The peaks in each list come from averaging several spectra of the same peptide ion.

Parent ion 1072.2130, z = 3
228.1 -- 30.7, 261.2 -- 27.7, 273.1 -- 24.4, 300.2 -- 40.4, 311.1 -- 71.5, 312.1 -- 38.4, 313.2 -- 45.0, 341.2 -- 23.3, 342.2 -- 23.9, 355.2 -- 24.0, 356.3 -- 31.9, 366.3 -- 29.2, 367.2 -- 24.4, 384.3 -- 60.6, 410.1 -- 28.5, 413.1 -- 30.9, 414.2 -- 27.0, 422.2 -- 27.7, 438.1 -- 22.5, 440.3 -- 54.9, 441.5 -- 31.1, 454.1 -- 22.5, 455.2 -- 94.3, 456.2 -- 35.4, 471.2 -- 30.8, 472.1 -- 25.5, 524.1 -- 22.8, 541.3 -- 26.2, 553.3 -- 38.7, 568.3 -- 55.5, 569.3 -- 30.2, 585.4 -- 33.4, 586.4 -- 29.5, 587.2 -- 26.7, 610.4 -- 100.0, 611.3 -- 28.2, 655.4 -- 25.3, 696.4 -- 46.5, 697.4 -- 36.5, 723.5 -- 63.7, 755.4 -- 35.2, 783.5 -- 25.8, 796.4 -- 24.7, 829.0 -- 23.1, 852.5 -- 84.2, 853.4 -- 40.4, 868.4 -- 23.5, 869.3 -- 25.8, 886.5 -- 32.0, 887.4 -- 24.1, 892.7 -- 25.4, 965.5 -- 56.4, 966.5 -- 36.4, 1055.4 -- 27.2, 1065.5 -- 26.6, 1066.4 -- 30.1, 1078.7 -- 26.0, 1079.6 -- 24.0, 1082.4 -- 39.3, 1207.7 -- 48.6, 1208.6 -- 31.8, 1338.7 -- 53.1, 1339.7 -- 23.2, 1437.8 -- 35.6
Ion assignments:
y7	723.5
y8	852.5
y9	965.5
y10	1078.7
y11	1207.7
y12	1338.7
y13	1437.8
y14++	783.5
b3	300.2
b5	471.2
b9	886.5
b11	1082.4
b5-NH3	454.1
b9-H2O	868.4
b9-NH3	869.3
b11-NH3	1065.5
prec-H2O+++	1066.4
y8 isotope	853.4
y9 isotope	966.5
y11 isotope	1208.6
y12 isotope	1339.7
Candidate: DALNGDGENPVPASQAIQVMELIEL[+6.0201]GIESAK
Certainty: 0.90
Monoisotopic mass: 3213.6171 Da; Intensity explained: 34%

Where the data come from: Taxon: Escherichia coli. MS/MS fragmentation: HCD. Fragment masses are of low resolution, good to about 0.5 m/z.